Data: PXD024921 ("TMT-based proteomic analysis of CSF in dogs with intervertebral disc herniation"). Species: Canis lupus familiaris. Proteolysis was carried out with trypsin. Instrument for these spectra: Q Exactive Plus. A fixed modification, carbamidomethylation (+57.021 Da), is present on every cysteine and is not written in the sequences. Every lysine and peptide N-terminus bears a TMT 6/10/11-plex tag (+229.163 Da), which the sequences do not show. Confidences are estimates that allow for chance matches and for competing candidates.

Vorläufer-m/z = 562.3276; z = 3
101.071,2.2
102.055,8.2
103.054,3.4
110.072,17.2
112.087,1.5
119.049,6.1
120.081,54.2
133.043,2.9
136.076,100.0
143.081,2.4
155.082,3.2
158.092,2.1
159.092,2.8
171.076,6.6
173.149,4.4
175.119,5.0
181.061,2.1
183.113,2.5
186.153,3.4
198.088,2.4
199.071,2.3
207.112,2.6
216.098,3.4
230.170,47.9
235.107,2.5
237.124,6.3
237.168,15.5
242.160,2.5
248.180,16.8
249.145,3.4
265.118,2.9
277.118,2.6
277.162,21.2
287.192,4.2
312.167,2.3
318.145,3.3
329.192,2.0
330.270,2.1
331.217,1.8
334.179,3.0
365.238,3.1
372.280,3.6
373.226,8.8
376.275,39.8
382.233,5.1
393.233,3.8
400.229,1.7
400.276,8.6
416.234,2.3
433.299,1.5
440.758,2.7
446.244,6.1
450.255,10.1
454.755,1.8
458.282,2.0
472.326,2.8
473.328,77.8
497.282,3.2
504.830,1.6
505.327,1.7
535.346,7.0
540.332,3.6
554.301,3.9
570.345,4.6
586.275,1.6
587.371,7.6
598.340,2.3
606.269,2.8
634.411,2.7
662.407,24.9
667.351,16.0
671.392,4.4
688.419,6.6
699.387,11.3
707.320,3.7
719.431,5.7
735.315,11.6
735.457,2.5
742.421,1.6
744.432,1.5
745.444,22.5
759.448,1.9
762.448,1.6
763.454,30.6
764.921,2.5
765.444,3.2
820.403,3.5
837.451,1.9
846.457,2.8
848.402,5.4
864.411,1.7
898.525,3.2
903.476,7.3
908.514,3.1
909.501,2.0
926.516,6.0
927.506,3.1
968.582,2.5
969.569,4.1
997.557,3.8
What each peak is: Y immonium (136.076); TN-H2O internal (198.088); YA-CO internal (207.112); TN internal (216.098); intact tag (230.170); YA internal (235.107); TY-CO internal (237.124); y2²⁺ (237.168); TY internal (265.118); a1 (365.238); y1 (376.275); b1 (393.233); b2 (450.255); y2 (473.328); a3 (535.346); y3-NH3 (570.345); y3 (587.371); a4 (634.411); b4 (662.407); y4-NH3 (671.392); y4 (688.419); a5 (735.457); b5-H2O (745.444); b5 (763.454); a6 (898.525); b6-H2O (908.514); b6 (926.516); b7 (997.557)
Putative peptide: YGLVTYATNPK [99%]
Chemical formula: C73[13C]8H127N15[15N]2O21; Calculated monoisotopic mass: 1683.9602 Da; Precursor mass error: +0.5 ppm; Share of listed intensity explained: 55%; Bond coverage: 9 of 10; Order not shown by the fragments: L3-V4